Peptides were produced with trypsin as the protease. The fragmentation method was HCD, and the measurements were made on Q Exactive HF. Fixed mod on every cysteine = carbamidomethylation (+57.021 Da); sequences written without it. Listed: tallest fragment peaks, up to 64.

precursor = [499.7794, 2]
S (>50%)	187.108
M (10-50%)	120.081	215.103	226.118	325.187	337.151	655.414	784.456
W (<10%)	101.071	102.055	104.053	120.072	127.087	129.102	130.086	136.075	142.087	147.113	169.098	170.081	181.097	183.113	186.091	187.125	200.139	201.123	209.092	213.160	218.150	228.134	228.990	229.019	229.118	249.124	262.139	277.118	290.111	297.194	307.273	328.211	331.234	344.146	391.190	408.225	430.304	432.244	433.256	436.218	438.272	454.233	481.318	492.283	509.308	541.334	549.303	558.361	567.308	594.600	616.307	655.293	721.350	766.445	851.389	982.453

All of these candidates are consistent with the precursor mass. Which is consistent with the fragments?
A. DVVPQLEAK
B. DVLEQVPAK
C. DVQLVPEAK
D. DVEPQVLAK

Candidate D: DVEPQVLAK. b and y ions matched in the spectrum: 4 for A, 4 for B, 4 for C and 10 for D.

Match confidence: firm, 99%
Marked peaks:
a(2)	187.108
y(6)	655.414
b(2)	215.103
PQV internal	325.187
PQ internal	226.118
y(7)	784.456
y(3)	331.234
y(7)-H2O	766.445
y(4)	430.304
y(2)	218.150
y(1)	147.113
PQVL internal	438.272
y(1)-H2O	129.102
PQVLA internal	509.308
y(6) 2+	328.211
y(2)-H2O	200.139
Imm-E	102.055
y(1)-NH3	130.086
y(5)	558.361
y(5)-NH3	541.334
VEPQ internal	454.233
QV internal	228.134
b(3)	344.146
Imm-Q	101.071
y(2)-NH3	201.123
VL internal	213.160
VE internal	229.118